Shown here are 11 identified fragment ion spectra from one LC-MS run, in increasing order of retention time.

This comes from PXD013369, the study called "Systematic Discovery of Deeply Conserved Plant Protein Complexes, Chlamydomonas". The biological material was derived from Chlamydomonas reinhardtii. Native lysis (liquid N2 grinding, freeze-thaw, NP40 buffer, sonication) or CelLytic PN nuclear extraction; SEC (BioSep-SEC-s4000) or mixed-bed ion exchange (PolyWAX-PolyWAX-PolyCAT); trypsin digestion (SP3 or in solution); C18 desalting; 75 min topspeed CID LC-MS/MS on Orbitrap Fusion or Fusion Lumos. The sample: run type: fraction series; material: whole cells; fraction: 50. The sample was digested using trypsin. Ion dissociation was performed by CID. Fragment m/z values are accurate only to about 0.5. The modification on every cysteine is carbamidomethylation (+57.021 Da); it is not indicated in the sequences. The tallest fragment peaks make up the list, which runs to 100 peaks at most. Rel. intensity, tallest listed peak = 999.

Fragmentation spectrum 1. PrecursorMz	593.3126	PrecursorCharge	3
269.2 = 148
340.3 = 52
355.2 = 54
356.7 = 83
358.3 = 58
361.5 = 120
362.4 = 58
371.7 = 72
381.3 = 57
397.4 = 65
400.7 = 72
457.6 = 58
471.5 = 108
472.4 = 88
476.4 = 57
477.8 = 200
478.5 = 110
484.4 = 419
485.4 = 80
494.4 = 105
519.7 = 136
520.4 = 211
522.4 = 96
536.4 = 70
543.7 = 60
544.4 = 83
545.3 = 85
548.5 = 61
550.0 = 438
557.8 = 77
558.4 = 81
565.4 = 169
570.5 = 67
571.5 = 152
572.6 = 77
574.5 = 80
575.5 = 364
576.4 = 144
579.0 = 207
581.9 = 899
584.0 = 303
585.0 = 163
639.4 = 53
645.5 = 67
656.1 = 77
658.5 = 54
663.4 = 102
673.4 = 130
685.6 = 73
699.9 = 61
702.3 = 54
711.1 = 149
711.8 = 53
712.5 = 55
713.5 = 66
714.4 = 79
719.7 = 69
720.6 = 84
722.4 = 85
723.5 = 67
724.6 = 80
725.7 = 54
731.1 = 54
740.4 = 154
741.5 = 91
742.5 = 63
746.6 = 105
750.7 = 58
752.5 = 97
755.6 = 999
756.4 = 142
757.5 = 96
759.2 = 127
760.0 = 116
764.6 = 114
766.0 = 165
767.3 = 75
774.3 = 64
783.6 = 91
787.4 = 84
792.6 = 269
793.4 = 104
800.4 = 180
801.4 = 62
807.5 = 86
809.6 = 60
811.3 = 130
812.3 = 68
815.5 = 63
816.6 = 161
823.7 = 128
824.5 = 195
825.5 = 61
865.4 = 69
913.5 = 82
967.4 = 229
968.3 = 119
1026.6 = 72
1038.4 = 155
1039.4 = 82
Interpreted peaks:
* 269.2 = b2
* 340.3 = b3
* 558.4 = b10^2
* 570.5 = y10^2
* 639.4 = b6
* 656.1 = y12^2
* 663.4 = y6
* 752.5 = b7
* 755.6 = y14^2
* 766.0 = b14^2
* 800.4 = y7
* 801.4 = y7+i
* 816.6 = b15^2
* 865.4 = b8
* 913.5 = y8
* 1026.6 = y9
Plausible peptides: {"MHAQNGILLHCLAATK": 0.99}

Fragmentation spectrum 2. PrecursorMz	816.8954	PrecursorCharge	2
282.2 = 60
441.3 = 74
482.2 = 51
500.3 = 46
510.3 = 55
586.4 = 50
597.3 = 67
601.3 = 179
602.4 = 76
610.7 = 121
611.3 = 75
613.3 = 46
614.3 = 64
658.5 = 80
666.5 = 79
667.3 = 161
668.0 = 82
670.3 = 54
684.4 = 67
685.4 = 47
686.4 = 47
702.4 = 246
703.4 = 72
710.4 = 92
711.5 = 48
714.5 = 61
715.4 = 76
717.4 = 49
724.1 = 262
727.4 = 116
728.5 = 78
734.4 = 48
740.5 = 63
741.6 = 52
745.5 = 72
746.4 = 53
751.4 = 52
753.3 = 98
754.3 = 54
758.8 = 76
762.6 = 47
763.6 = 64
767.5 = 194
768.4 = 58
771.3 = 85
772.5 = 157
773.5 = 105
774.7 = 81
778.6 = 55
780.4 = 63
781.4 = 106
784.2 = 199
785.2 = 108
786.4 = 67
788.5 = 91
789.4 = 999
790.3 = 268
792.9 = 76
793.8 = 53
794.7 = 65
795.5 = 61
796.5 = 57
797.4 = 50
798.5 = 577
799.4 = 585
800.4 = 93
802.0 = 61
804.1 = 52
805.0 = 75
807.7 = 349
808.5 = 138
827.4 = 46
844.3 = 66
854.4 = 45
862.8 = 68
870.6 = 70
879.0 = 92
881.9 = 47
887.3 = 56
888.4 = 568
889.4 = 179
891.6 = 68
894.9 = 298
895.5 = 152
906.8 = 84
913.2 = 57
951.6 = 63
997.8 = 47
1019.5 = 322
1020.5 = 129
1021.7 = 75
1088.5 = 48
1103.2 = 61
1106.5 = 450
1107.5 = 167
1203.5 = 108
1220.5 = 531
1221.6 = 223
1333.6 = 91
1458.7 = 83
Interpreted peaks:
* 282.2 = b3-H2O
* 441.3 = y3
* 510.3 = b5-NH3
* 586.4 = a6
* 597.3 = b6-NH3
* 601.3 = y4
* 602.4 = y4+i
* 614.3 = b6
* 658.5 = y11-H2O^2
* 667.3 = y11^2
* 702.4 = y5
* 703.4 = y5+i
* 724.1 = y12^2
* 727.4 = b7-H2O
* 745.5 = b7
* 767.5 = y13^2
* 771.3 = y6-H2O
* 789.4 = y6
* 790.3 = y6+i
* 807.7 = precursor-H2O^2
* 827.4 = b8-NH3
* 888.4 = y7
* 889.4 = y7+i
* 1019.5 = y8
* 1020.5 = y8+i
* 1088.5 = y9-H2O
* 1106.5 = y9
* 1107.5 = y9+i
* 1203.5 = y10-NH3
* 1220.5 = y10
* 1221.6 = y10+i
* 1333.6 = y11
* 1458.7 = b13
Plausible peptides: {"VSLLNSMVSTCHER": 0.99}

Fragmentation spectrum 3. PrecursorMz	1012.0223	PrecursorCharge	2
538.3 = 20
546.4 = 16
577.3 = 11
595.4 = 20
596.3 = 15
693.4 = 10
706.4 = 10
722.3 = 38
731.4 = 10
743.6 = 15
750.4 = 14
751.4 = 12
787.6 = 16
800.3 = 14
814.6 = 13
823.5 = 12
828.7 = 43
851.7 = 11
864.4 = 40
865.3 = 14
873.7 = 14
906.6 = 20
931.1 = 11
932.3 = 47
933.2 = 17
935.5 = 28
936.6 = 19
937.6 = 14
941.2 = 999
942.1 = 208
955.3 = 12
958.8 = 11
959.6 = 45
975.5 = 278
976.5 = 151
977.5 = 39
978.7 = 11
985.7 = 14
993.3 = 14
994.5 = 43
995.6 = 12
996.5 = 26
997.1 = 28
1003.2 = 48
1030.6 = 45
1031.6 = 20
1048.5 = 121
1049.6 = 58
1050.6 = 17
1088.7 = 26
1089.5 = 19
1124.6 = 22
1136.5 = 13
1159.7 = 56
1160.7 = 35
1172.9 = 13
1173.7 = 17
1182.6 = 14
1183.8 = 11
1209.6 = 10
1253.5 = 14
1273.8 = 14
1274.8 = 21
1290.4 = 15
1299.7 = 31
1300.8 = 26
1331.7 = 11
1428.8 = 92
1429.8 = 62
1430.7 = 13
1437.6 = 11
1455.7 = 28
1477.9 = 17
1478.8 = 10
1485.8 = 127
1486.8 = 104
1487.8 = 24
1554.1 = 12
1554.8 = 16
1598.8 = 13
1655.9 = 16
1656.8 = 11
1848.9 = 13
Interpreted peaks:
* 538.3 = b7
* 595.4 = b8
* 828.7 = y18^2
* 864.4 = b11
* 865.3 = b11+i
* 935.5 = b12
* 936.6 = b12+i
* 941.2 = y21^2
* 975.5 = y10
* 976.5 = y10+i
* 1003.2 = precursor-H2O^2
* 1030.6 = b13-H2O
* 1031.6 = b13-H2O+i
* 1048.5 = b13
* 1049.6 = b13+i
* 1088.7 = y11
* 1089.5 = y11+i
* 1159.7 = y12
* 1160.7 = y12+i
* 1274.8 = y13
* 1428.8 = y15
* 1429.8 = y15+i
* 1485.8 = y16
* 1486.8 = y16+i
Plausible peptides: {"AAPGAGLGPGDALPQGFGTAAAR": 0.99}

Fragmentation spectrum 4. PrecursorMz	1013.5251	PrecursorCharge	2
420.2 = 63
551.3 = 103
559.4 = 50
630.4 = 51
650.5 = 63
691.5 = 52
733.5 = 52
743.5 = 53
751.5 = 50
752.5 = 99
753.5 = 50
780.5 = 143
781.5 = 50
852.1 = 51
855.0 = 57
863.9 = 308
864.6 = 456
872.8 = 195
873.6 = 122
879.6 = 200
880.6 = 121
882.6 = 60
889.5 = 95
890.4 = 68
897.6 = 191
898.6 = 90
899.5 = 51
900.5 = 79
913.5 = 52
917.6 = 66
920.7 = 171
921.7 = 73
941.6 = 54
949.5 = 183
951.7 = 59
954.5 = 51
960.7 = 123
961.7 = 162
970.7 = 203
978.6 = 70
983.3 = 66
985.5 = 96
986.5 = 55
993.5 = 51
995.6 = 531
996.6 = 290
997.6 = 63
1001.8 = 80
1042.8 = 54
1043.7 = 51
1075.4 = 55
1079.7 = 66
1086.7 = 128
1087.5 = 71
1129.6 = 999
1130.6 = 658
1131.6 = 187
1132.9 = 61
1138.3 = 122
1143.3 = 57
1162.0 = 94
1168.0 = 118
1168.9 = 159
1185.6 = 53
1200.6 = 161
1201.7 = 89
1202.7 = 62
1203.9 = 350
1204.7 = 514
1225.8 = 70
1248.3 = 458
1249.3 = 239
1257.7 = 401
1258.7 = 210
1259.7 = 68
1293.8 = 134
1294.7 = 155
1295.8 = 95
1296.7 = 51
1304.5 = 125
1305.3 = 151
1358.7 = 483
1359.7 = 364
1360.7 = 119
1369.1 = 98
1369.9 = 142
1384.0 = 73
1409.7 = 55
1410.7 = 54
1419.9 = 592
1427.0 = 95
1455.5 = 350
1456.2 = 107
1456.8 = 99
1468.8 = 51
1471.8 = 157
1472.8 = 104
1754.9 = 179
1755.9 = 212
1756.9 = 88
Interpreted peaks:
* 559.4 = y5
* 630.4 = y6
* 650.5 = b7-H2O
* 743.5 = y7
* 751.5 = b8-H2O
* 855.0 = y18-H2O^2
* 863.9 = y18^2
* 879.6 = b10-H2O
* 880.6 = b10-H2O+i
* 897.6 = b10
* 898.6 = b10+i
* 900.5 = y9-NH3
* 917.6 = y9
* 920.7 = y19^2
* 1129.6 = y11
* 1130.6 = y11+i
* 1200.6 = y12
* 1201.7 = y12+i
* 1257.7 = y13
* 1258.7 = y13+i
* 1358.7 = y14
* 1359.7 = y14+i
* 1471.8 = y15
* 1472.8 = y15+i
* 1754.9 = b19
* 1755.9 = b19+i
Plausible peptides: {"VSLPSAITGAPDSSLAATDPR": 0.99}

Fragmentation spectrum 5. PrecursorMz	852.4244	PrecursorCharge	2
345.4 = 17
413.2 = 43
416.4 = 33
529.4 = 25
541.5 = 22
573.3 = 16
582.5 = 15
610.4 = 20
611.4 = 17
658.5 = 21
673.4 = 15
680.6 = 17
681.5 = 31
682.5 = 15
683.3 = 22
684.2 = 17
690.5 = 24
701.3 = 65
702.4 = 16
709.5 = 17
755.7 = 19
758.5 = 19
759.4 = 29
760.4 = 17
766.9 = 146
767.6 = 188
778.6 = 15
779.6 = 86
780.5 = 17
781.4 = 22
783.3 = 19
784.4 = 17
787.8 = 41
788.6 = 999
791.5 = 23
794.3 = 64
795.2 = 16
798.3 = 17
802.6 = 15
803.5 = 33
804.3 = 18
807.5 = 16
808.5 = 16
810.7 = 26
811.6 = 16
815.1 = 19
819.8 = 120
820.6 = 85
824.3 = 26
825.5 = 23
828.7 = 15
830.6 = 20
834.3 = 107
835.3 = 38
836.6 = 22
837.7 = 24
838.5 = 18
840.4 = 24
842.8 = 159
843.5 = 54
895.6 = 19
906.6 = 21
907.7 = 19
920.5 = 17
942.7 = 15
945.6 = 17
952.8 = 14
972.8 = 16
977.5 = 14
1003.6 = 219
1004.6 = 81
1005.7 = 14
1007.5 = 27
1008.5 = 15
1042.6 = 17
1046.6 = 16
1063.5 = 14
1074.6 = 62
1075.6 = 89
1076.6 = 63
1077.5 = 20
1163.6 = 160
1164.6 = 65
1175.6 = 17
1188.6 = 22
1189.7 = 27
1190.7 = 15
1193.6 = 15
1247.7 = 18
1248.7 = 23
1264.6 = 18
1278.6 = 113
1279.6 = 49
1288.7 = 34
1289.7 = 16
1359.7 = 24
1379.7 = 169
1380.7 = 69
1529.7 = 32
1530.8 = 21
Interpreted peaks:
* 416.4 = y4
* 529.4 = y5
* 541.5 = b6
* 658.5 = y6
* 683.3 = b7-H2O
* 690.5 = y12^2
* 701.3 = b7
* 702.4 = b7+i
* 759.4 = y7
* 760.4 = y7+i
* 779.6 = y14-H2O^2
* 781.4 = b8-NH3
* 788.6 = y14^2
* 843.5 = precursor-H2O^2
* 906.6 = y8
* 1003.6 = y9
* 1004.6 = y9+i
* 1163.6 = y10
* 1164.6 = y10+i
* 1278.6 = y11
* 1279.6 = y11+i
* 1288.7 = b12
* 1289.7 = b12+i
* 1359.7 = b13
* 1379.7 = y12
* 1380.7 = y12+i
* 1529.7 = b15
* 1530.8 = b15+i
Plausible peptides: {"GAPVTDCPFTEIAAVR": 0.99}

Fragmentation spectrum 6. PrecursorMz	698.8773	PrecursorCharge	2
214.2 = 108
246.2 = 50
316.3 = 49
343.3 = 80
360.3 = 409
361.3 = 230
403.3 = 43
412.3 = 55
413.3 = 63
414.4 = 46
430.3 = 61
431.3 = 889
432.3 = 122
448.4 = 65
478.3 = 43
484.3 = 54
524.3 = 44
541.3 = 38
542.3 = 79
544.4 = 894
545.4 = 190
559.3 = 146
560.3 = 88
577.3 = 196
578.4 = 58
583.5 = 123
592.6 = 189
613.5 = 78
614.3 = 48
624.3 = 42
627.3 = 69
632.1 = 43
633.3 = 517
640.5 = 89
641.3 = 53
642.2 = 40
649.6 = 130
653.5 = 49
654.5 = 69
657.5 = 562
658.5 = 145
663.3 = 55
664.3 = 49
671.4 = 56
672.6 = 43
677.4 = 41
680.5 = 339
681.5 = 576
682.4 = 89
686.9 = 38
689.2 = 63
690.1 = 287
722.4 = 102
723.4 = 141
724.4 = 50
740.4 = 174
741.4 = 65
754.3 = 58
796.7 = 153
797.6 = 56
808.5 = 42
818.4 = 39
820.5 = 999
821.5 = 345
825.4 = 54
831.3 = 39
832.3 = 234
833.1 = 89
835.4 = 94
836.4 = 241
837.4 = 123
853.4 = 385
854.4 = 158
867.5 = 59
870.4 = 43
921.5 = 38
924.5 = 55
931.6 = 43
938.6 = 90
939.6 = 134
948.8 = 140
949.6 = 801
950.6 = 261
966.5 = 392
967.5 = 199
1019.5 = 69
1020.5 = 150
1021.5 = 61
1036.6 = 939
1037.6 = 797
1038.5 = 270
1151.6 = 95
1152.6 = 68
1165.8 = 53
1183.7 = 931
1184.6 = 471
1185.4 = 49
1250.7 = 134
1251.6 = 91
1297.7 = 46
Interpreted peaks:
* 214.2 = b2
* 246.2 = y2
* 343.3 = y3-NH3 or b3-H2O
* 360.3 = y3
* 361.3 = b3
* 413.3 = y4-H2O
* 430.3 = b4-H2O
* 431.3 = y4
* 432.3 = y4+i
* 448.4 = b4
* 544.4 = y5
* 545.4 = y5+i
* 559.3 = b5-H2O
* 577.3 = b5
* 578.4 = b5+i
* 583.5 = y10-H2O^2
* 592.6 = y10^2
* 640.5 = y6-NH3 or y11-H2O^2
* 649.6 = y11^2
* 657.5 = y6
* 658.5 = y6+i
* 690.1 = precursor-H2O^2
* 722.4 = b6-H2O
* 723.4 = b6-NH3
* 724.4 = b6-NH3+i
* 740.4 = b6
* 741.4 = b6+i
* 820.5 = y7
* 821.5 = y7+i
* 825.4 = a7
* 835.4 = b7-H2O
* 836.4 = b7-NH3
* 837.4 = b7-NH3+i
* 853.4 = b7
* 854.4 = b7+i
* 931.6 = y8-H2O
* 949.6 = y8
* 950.6 = y8+i
* 966.5 = b8
* 967.5 = b8+i
* 1020.5 = b9-NH3
* 1021.5 = b9-NH3+i
* 1036.6 = y9
* 1151.6 = b10
* 1152.6 = b10+i
* 1183.7 = y10
* 1184.6 = y10+i
* 1250.7 = b11
* 1251.6 = b11+i
* 1297.7 = y11
Plausible peptides: {"VNFSEYIIANVK": 0.99}

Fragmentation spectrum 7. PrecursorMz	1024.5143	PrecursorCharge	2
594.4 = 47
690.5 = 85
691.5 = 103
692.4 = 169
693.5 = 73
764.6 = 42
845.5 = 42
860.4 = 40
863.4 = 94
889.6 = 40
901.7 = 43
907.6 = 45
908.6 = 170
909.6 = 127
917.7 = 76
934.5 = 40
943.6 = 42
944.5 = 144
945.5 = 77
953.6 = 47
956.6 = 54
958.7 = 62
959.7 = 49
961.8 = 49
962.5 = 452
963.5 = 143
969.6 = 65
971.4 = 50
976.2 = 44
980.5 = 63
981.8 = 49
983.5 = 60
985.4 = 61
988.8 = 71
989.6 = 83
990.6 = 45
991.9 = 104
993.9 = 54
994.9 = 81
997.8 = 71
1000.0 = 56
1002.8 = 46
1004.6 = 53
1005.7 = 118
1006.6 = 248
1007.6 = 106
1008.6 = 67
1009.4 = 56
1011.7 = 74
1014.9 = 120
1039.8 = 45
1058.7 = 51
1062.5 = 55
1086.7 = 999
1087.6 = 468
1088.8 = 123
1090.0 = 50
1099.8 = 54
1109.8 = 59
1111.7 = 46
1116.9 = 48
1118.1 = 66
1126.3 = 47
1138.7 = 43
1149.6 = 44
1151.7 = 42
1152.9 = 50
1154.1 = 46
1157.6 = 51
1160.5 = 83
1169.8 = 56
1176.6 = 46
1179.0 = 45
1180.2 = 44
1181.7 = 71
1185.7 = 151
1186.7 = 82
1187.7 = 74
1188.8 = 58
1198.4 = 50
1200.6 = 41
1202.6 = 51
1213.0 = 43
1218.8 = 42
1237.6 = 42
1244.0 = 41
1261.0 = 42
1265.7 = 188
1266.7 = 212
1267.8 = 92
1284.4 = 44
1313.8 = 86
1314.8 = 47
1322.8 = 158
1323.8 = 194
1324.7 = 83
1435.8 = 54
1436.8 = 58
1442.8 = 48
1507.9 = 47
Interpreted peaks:
* 690.5 = y6
* 863.4 = b7
* 934.5 = a8
* 944.5 = b8-H2O
* 962.5 = b8
* 963.5 = b8+i
* 989.6 = y9
* 990.6 = y9+i
* 1086.7 = y10
* 1087.6 = y10+i
* 1185.7 = y11
* 1186.7 = y11+i
* 1313.8 = y12
* 1314.8 = y12+i
* 1442.8 = y13
Plausible peptides: {"FVTEEEQVPEGLELAVMK": 0.90}

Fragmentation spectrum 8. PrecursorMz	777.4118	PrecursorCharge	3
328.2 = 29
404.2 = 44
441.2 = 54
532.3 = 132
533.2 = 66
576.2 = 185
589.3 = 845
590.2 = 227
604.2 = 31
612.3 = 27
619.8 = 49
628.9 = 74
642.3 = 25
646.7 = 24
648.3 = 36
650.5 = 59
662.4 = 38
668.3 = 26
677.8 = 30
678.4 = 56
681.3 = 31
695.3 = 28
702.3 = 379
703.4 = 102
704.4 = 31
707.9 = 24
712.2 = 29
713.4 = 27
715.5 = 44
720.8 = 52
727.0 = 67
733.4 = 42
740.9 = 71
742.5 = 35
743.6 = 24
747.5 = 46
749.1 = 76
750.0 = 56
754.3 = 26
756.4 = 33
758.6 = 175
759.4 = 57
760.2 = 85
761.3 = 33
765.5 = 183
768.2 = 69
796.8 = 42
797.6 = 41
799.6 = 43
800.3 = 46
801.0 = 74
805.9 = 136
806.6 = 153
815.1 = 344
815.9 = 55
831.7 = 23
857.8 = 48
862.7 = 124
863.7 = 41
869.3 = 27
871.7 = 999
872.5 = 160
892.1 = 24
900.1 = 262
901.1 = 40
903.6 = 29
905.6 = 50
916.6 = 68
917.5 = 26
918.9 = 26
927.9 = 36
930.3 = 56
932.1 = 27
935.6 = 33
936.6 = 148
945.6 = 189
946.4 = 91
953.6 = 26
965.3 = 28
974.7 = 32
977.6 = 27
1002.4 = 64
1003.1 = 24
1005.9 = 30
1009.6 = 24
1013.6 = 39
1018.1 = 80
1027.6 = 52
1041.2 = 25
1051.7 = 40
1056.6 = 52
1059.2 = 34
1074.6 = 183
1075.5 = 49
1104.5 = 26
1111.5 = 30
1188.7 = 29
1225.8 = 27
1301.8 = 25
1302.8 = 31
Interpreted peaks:
* 328.2 = b3
* 441.2 = b4
* 532.3 = y4
* 589.3 = y5
* 590.2 = y5+i
* 702.3 = y6
* 703.4 = y6+i
* 758.6 = b14^2
* 805.9 = b15-H2O^2
* 815.1 = b15^2
* 862.7 = b16-H2O^2
* 871.7 = b16^2
* 900.1 = b17^2
* 936.6 = y17-H2O^2
* 945.6 = y17^2
* 1074.6 = b9
* 1075.5 = b9+i
Plausible peptides: {"EVVLPFNKFPGADTLLGPEMR": 0.99}

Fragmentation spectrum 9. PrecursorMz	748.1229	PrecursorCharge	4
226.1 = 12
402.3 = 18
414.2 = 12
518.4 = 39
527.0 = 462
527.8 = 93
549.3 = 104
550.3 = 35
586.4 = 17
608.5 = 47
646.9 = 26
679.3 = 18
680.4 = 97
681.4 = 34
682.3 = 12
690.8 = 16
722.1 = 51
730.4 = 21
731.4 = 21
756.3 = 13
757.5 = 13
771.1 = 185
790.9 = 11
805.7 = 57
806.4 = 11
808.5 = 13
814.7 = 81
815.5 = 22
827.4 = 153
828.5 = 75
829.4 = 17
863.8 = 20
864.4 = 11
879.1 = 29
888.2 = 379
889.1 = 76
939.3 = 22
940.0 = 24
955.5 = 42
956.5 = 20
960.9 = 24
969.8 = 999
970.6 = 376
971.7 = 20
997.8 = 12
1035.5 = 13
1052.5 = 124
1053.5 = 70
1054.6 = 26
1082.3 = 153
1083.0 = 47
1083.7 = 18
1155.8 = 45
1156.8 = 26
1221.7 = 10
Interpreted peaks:
* 402.3 = y3
* 527.0 = y8^2
* 549.3 = y4
* 550.3 = y4+i
* 608.5 = y9^2
* 680.4 = y5
* 681.4 = y5+i
* 771.1 = b13^2
* 814.7 = b14^2 or b20^3
* 827.4 = y6
* 828.5 = y6+i
* 879.1 = b15-H2O^2
* 888.2 = b15^2
* 955.5 = y7
* 956.5 = y7+i
* 969.8 = b16^2
* 1052.5 = y8
* 1053.5 = y8+i
* 1082.3 = b18^2
* 1155.8 = b19^2
Plausible peptides: {"KDDPQSFNLRPELSFYPQFMFNLR": 0.90}

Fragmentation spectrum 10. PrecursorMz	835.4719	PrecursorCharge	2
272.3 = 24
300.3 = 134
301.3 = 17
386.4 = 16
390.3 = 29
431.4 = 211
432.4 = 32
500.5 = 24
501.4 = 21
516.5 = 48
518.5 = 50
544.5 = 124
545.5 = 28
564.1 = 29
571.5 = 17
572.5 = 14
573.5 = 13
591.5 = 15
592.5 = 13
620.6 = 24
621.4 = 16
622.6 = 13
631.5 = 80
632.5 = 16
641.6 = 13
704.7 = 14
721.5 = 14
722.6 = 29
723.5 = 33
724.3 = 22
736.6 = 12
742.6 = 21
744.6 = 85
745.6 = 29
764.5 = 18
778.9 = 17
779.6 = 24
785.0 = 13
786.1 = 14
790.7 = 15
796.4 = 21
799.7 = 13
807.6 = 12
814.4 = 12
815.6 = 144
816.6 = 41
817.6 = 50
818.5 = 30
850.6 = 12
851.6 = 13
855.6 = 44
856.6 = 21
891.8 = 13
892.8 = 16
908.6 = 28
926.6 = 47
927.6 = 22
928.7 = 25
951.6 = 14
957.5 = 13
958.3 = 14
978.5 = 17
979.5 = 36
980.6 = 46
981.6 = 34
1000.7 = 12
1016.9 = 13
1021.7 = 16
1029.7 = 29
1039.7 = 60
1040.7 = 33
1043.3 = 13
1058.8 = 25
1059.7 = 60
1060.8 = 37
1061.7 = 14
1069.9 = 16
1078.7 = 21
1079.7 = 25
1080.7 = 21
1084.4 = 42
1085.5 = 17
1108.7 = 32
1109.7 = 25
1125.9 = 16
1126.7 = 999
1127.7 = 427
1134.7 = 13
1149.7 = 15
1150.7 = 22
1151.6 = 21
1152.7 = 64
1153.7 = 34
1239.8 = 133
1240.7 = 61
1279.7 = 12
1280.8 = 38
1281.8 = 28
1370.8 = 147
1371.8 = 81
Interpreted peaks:
* 272.3 = a2
* 300.3 = b2
* 390.3 = y3
* 431.4 = b3
* 432.4 = b3+i
* 516.5 = a4
* 518.5 = y4
* 544.5 = b4
* 545.5 = b4+i
* 564.1 = y10^2
* 620.6 = y11^2
* 631.5 = y5
* 632.5 = y5+i
* 742.6 = b6
* 744.6 = y6
* 745.6 = y6+i
* 815.6 = y7
* 816.6 = y7+i
* 855.6 = b7
* 856.6 = b7+i
* 908.6 = b8-H2O
* 926.6 = b8
* 927.6 = b8+i
* 928.7 = y8
* 1029.7 = y9
* 1039.7 = b9
* 1040.7 = b9+i
* 1108.7 = y10-H2O
* 1126.7 = y10
* 1127.7 = y10+i
* 1152.7 = b10
* 1153.7 = b10+i
* 1239.8 = y11
* 1240.7 = y11+i
* 1280.8 = b11
* 1281.8 = b11+i
* 1370.8 = y12
* 1371.8 = y12+i
Plausible peptides: {"IWMLPTLALIQNEK": 0.99}

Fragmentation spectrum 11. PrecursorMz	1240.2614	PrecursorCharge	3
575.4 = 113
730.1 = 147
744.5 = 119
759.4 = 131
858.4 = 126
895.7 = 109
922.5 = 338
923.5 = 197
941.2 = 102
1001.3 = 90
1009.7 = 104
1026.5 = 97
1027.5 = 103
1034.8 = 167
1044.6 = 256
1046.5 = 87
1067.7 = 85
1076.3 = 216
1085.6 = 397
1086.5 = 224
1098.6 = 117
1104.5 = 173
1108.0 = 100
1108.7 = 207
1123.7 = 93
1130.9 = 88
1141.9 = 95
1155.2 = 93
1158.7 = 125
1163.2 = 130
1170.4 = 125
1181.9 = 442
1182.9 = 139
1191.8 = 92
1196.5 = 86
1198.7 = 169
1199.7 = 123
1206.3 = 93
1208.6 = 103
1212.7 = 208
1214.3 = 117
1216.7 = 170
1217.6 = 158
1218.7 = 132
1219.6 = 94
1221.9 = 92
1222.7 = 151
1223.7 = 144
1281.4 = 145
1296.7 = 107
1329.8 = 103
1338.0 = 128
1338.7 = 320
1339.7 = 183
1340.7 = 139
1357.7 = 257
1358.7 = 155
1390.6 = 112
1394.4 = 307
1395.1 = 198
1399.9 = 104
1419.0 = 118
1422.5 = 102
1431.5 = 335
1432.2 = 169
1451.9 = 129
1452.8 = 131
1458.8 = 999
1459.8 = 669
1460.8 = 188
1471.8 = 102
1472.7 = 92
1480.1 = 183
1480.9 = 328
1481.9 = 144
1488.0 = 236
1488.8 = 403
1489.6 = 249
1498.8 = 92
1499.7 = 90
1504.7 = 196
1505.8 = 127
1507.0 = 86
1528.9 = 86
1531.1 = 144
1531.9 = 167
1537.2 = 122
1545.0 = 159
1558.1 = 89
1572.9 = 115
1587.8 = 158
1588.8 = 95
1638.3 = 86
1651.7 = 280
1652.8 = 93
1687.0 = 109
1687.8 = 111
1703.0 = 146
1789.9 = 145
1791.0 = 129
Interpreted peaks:
* 575.4 = y5
* 730.1 = y12^2
* 744.5 = b6
* 759.4 = y7
* 858.4 = b7
* 895.7 = y15^2
* 922.5 = y8
* 923.5 = y8+i
* 1026.5 = b8-H2O
* 1027.5 = b8-NH3
* 1034.8 = y17^2
* 1044.6 = b8
* 1085.6 = y9
* 1086.5 = y9+i
* 1108.0 = y18^2
* 1181.9 = y19^2
* 1198.7 = y10
* 1199.7 = y10+i
* 1281.4 = y21^2
* 1357.7 = b11
* 1358.7 = b11+i
* 1431.5 = y23^2
* 1458.8 = y12
* 1459.8 = y12+i
* 1480.9 = b23^2
* 1504.7 = b12
* 1505.8 = b12+i
* 1537.2 = b24^2
* 1545.0 = y25^2
* 1572.9 = b25^2
* 1587.8 = y13
* 1588.8 = y13+i
* 1651.7 = b13
* 1652.8 = b13+i
* 1687.0 = b27^2
* 1789.9 = y15
* 1791.0 = y15+i
Plausible peptides: {"ITTEWLNWNAQFFDYSDEPYLYYLADILSK": 0.99}